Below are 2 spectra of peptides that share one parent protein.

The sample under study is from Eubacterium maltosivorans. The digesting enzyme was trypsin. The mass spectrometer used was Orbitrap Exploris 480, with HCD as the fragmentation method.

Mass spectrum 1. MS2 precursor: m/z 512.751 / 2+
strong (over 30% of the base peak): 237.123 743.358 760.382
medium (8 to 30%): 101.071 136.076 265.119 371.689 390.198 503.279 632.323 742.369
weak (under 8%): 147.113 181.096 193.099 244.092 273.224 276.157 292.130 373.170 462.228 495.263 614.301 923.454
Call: TYQEINEK, 0.99
Fragment assignments: 237.123 [a2]; 760.382 [y6]; 743.358 [y6-NH3]; 632.323 [y5]; 136.076 [immonium Y]; 390.198 [y3]; 503.279 [y4]; 101.071 [immonium Q]; 742.369 [y6-H2O]; 371.689 [y6-H2O++]; 265.119 [b2]; 923.454 [y7]; 276.157 [y2]; 244.092 [int NE]; 147.113 [y1]; 292.130 [int YQ]; 373.170 [y3-NH3]; 462.228 [y7++]

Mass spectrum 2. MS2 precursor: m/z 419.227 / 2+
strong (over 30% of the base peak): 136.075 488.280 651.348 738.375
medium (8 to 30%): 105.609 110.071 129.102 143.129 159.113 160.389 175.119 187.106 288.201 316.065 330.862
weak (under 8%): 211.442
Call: VSYAELR, 0.99
Fragment assignments: 738.375 [y6]; 651.348 [y5]; 136.075 [immonium Y]; 488.280 [y4]; 159.113 [a2]; 187.106 [b2]; 175.119 [y1]; 288.201 [y2]

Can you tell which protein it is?
Homocysteine biosynthesis enzyme sulfur-incorporation domain-containing protein (CPZ25_018535, A0A4P9CE27).

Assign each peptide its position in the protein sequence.
TYQEINEK (4-11), VSYAELR (316-322).

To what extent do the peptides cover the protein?
4%, that is 15 of 386 residues.